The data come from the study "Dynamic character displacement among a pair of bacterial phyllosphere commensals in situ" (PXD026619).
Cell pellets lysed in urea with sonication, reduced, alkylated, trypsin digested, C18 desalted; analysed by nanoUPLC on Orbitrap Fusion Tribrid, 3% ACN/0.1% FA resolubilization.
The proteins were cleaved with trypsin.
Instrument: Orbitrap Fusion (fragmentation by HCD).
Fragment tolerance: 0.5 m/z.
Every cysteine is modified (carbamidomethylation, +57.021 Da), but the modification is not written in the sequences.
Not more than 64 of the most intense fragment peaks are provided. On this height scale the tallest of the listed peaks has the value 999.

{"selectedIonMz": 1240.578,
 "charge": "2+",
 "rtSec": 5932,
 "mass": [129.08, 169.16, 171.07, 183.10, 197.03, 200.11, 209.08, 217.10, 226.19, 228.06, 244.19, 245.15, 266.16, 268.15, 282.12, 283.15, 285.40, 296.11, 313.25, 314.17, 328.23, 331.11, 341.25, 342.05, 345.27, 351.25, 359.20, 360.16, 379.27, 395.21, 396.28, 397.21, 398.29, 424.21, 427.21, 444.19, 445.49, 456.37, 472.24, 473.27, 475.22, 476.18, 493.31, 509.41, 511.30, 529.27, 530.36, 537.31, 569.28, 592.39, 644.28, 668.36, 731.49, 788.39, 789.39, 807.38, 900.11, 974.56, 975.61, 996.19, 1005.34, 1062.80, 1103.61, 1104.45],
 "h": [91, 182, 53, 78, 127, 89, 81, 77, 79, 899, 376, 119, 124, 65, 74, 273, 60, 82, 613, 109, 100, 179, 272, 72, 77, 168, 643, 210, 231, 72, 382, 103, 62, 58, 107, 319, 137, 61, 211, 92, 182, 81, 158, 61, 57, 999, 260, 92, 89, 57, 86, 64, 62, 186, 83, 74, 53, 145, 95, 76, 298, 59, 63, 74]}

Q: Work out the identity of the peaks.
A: y2 +PK at 244.19; y3 +T at 345.27; y5 +PS at 529.27; y6 +D at 644.28; y7 +S at 731.49; y8 +G at 788.39; y9 +W at 974.56; y10 +E at 1103.61; b2 +IG at 171.07; b3 +G at 228.06; b4 +L at 341.25; b5 +M at 472.24; b6 +P at 569.28; b7 +V at 668.36; y1-H2O at 129.08; y2-H2O at 226.19; y3-NH3 at 328.23; y5-H2O at 511.30; a3 at 200.11; a4 at 313.25; a5 at 444.19; b5 isotope at 473.27; y5 isotope at 530.36; y8 isotope at 789.39; y9 isotope at 975.61

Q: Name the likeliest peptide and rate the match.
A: IGGLMPVYDGSWTEWGSDPSTPK (confidence 99%)

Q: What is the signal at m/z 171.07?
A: Peak at m/z 171.07, assigned b2: the first 2 residues (IG), charge 1+.

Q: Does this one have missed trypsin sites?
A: There are none.